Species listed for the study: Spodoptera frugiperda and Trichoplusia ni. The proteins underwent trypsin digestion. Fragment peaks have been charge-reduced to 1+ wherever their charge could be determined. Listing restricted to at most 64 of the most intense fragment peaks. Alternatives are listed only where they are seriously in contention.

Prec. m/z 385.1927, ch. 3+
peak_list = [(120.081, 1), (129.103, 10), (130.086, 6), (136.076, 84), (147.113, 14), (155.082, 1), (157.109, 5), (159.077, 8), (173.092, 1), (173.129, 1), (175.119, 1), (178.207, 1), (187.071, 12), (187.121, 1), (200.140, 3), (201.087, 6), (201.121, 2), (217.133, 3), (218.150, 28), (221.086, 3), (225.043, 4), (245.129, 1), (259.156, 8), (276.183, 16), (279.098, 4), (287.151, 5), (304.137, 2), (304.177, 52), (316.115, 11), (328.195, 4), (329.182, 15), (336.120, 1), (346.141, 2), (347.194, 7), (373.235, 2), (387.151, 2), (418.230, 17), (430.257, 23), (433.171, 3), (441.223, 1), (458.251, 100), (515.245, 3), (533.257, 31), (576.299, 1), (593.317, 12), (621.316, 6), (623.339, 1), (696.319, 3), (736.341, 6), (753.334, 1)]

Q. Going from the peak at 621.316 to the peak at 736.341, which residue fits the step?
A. Here the gap is 115.025, a match for aspartate (D) with its residue mass of 115.027.

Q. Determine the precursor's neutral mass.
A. (m/z − 1.00728) × 3 = 1152.556 Da.

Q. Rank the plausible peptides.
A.
1) RFPGYDAEAK, probability 99%

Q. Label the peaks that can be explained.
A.
120.081,imm(F)
129.103,y1-H2O
130.086,y1-NH3
136.076,imm(Y)
147.113,y1
155.082,int. PG
159.077,int. DA-CO
173.092,int. AE-CO
187.071,int. DA
200.140,y2-H2O
201.087,int. AE
201.121,b3²⁺
217.133,int. FP-CO
218.150,y2
245.129,int. FP
276.183,a2
279.098,int. YD
287.151,b2-NH3
304.177,b2
316.115,int. DAE
329.182,y3-H2O
336.120,int. GYD
347.194,y3
373.235,a3
387.151,int. DAEA
418.230,y4
430.257,a4
433.171,int. PGYD
441.223,b4-NH3
458.251,b4
515.245,y5-H2O
533.257,y5
593.317,a5
621.316,b5
696.319,y6
736.341,b6

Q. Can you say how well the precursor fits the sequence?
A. theoretical_mz=385.1927; error=-0.1 ppm.

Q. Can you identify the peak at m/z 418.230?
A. Ion y4 is the peak at m/z 418.230: the last 4 residues (AEAK), charge 1+.